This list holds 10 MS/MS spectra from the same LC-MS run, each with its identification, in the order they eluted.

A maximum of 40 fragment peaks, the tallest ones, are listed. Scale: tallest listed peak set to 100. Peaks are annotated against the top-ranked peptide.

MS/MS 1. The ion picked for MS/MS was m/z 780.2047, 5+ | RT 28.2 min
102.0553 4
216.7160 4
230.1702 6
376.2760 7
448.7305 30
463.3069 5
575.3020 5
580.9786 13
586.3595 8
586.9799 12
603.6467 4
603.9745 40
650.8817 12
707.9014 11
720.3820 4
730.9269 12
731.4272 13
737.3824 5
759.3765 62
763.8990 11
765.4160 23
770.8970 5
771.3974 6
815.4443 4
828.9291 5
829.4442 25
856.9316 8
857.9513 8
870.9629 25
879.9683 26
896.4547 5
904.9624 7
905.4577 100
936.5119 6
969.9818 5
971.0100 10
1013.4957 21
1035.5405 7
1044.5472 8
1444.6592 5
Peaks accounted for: [(376.2760, "y1 +K[TMT6plex]"), (463.3069, "y2 +S"), (737.3824, "y4 +NC[Carbamidomethyl]"), (720.3820, "y8++"), (763.8990, "y9++ +S"), (856.9316, "y11++ +GE"), (905.4577, "y12++ +P"), (603.9745, "y12+++"), (969.9818, "y13++ +E"), (1013.4957, "y14++ +S"), (586.3595, "b6++"), (650.8817, "b7++ +E"), (707.9014, "b8++ +N"), (765.4160, "b9++ +D"), (829.4442, "b10++ +Q"), (879.9683, "b11++ +T"), (936.5119, "b12++ +L"), (1044.5472, "b14++ +SE"), (896.4547, "y12-H2O++"), (870.9629, "b11-H2O++"), (1035.5405, "b14-H2O++"), (815.4443, "int PGESSK[TMT6plex]"), (102.0553, "Imm-E"), (230.1702, "cleaved tag")]
Sequence: [TMT6plex]-IK[TMT6plex]VENEENDQTLSEPGESSK[TMT6plex]EENC[Carbamidomethyl]SK[TMT6plex] (0.99)

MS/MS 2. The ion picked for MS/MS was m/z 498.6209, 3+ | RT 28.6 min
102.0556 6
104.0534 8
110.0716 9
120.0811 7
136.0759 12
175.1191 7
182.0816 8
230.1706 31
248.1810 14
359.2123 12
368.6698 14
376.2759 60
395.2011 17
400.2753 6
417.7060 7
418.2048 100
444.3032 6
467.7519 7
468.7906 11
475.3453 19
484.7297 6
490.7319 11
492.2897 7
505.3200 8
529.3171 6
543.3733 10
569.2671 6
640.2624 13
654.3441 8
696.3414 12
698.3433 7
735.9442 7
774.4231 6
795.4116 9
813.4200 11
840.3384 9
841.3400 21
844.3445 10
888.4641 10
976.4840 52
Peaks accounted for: [(376.2759, "y1 +K[TMT6plex]"), (475.3453, "y2 +V"), (400.2753, "b2 +[TMT6plex]-GI"), (529.3171, "b3 +E"), (774.4231, "b6 +STG"), (888.4641, "b7 +N"), (102.0556, "Imm-E"), (104.0534, "Imm-M"), (230.1706, "cleaved tag")]
Sequence: [TMT6plex]-GIESTGNMVK[TMT6plex] (0.99)

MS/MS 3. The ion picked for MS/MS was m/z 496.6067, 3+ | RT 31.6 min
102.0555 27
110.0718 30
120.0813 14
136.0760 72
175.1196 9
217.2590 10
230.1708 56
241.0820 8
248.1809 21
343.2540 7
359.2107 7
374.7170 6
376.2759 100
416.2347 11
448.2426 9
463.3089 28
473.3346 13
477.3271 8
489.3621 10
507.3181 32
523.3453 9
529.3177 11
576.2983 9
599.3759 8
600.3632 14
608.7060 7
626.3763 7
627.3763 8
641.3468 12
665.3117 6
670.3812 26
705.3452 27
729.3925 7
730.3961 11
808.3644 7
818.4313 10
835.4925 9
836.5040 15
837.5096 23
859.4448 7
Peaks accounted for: [(376.2759, "y1 +K[TMT6plex]"), (507.3181, "y2 +M"), (670.3812, "y3 +Y"), (448.2426, "b2 +[TMT6plex]-M[Oxidation]A"), (576.2983, "b3 +Q"), (705.3452, "b4 +E"), (818.4313, "b5 +L"), (641.3468, "b4-CH4SO"), (102.0555, "Imm-E"), (136.0760, "Imm-Y"), (230.1708, "cleaved tag")]
Sequence: [TMT6plex]-M[Oxidation]AQELYMK[TMT6plex] (0.99)

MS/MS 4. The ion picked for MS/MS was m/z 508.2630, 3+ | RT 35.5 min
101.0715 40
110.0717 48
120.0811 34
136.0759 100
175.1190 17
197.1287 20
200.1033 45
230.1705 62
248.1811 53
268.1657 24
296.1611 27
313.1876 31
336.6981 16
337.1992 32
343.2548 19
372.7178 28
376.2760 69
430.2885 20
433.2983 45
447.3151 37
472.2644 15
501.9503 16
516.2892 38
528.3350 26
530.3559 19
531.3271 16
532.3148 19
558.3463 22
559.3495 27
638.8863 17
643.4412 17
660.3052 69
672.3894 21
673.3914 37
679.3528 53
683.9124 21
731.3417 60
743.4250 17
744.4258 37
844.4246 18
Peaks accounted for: [(175.1190, "y1 +R"), (516.2892, "y4 +NLN"), (679.3528, "y5 +Y"), (660.3052, "b4"), (731.3417, "b5 +A"), (844.4246, "b6 +L"), (136.0759, "Imm-Y"), (230.1705, "cleaved tag")]
Sequence: [TMT6plex]-DAEDALYNLNR (0.99)

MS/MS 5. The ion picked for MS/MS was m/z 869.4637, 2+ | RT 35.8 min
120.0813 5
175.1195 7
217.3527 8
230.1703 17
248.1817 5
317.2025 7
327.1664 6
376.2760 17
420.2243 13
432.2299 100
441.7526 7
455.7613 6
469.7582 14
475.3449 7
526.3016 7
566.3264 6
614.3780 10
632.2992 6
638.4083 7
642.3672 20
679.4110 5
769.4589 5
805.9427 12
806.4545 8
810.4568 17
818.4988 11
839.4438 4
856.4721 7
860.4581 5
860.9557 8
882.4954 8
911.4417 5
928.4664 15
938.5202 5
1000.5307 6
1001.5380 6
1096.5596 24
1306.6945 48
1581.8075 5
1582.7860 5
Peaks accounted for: [(175.1195, "y1 +R"), (928.4664, "y8"), (1096.5596, "y10 +PA"), (1306.6945, "y12 +PL"), (317.2025, "b1 +[TMT6plex]-S"), (432.2299, "b2 +D"), (642.3672, "b4 +PL"), (810.4568, "b6 +PA"), (911.4417, "y8-NH3"), (860.4581, "parent-H2O++"), (860.9557, "parent-NH3++"), (230.1703, "cleaved tag")]
Sequence: [TMT6plex]-SDPLPAPPQC[Carbamidomethyl]ALSR (0.90)
Another precursor seems to contribute: [TMT6plex]-QAHLC[Carbamidomethyl]VLASNC[Carbamidomethyl]DEPM[Oxidation]YVK[TMT6plex]/3 at m/z 870.44, with y1 376.2760, y2 475.3449, b3 566.3264, y3 638.4083, b4 679.4110, b5 839.4438, y5 882.4954

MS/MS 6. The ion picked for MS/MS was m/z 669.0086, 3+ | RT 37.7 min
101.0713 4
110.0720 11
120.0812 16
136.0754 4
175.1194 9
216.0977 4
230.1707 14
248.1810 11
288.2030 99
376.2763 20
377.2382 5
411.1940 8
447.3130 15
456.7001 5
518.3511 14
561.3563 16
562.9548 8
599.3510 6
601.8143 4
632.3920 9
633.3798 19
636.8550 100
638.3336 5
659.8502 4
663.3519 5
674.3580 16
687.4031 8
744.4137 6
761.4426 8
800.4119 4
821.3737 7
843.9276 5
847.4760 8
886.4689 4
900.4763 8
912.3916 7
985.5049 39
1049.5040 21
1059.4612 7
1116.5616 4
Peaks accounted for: [(376.2763, "y1 +K[TMT6plex]"), (561.3563, "y3 +GQ"), (632.3920, "y4 +A"), (912.3916, "b5"), (1059.4612, "b6 +F"), (101.0713, "Imm-Q"), (120.0812, "Imm-F"), (230.1707, "cleaved tag")]
Sequence: [TMT6plex]-TFC[Carbamidomethyl]NC[Carbamidomethyl]FVSQAGQK[TMT6plex] (0.90)

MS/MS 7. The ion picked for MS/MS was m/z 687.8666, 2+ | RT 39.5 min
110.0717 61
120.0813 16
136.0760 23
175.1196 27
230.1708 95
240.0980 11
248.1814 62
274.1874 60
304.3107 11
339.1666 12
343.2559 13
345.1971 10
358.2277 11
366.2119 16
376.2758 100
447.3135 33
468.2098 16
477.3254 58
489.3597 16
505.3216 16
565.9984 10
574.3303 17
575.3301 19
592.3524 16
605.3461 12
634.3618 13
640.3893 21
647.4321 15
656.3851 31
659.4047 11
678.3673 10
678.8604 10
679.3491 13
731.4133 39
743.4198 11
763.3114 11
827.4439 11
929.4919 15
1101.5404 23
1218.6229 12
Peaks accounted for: [(175.1196, "y1 +R"), (274.1874, "y2 +V"), (343.2559, "b1 +[TMT6plex]-I"), (1101.5404, "b7"), (678.8604, "parent-H2O++"), (679.3491, "parent-NH3++"), (230.1708, "cleaved tag")]
Sequence: [TMT6plex]-IVNEWDDVR (0.90)

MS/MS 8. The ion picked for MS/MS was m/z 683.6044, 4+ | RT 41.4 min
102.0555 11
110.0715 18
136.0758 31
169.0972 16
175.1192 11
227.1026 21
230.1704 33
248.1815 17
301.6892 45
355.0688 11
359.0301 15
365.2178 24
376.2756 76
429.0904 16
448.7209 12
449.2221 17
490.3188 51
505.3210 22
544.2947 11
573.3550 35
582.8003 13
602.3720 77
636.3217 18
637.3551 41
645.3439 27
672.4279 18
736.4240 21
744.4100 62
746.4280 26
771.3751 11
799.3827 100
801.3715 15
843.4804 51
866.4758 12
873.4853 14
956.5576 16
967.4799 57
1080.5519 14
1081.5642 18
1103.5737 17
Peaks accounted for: [(376.2756, "y1 +K[TMT6plex]"), (505.3210, "y2 +E"), (602.3720, "y3 +P"), (301.6892, "y3++"), (746.4280, "y5 +GS"), (1103.5737, "y8 +PEM"), (544.2947, "b4"), (645.3439, "b5 +T"), (744.4100, "b6 +V"), (843.4804, "b7 +V"), (956.5576, "b8 +I"), (102.0555, "Imm-E"), (230.1704, "cleaved tag")]
Sequence: [TMT6plex]-AAGDTVVIENNDISPEMGSPEK[TMT6plex] (0.90)

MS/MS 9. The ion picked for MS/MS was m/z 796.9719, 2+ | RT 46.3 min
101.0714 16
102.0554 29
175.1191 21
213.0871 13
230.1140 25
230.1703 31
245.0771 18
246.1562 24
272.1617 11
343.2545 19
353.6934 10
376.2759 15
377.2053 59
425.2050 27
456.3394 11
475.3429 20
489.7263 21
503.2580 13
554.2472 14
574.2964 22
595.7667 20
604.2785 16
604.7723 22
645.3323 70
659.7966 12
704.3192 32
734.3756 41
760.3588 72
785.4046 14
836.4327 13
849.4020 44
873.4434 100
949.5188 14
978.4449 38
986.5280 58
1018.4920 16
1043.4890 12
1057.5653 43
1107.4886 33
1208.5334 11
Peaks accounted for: [(376.2759, "y1 +K[TMT6plex]"), (475.3429, "y2 +V"), (343.2545, "b1 +[TMT6plex]-I"), (456.3394, "b2 +I"), (102.0554, "Imm-E"), (230.1703, "cleaved tag")]
Sequence: [TMT6plex]-IITVSMEDVK[TMT6plex] (0.90)

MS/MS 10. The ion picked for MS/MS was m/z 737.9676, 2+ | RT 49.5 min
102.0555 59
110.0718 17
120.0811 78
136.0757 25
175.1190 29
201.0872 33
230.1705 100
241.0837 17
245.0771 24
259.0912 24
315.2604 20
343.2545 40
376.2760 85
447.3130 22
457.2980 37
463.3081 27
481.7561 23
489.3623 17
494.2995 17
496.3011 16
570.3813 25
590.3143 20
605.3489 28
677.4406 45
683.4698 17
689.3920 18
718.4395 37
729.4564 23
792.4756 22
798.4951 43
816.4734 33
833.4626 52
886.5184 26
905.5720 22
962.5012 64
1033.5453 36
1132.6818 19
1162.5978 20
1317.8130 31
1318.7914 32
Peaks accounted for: [(376.2760, "y1 +K[TMT6plex]"), (463.3081, "y2 +S"), (677.4406, "y4 +TL"), (1132.6818, "y8"), (343.2545, "b1 +[TMT6plex]-L"), (457.2980, "b2 +N"), (570.3813, "b3 +I"), (683.4698, "b4 +L"), (798.4951, "b5 +D"), (315.2604, "a1"), (729.4564, "parent-NH3++"), (230.1705, "cleaved tag")]
Sequence: [TMT6plex]-LNILDTLSK[TMT6plex] (0.99)

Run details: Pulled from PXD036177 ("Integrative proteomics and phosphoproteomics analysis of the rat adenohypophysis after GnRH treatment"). The origin of the sample is Rattus norvegicus. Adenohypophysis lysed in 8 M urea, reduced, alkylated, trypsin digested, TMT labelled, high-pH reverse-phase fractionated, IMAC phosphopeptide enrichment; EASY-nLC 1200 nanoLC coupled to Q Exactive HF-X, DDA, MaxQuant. Recorded for this sample: material: adenohypophysis; multiplexed conditions: negative control and GnRH (gonadorelin) treated. Digestion of the proteins employed trypsin. The fragments were produced by HCD.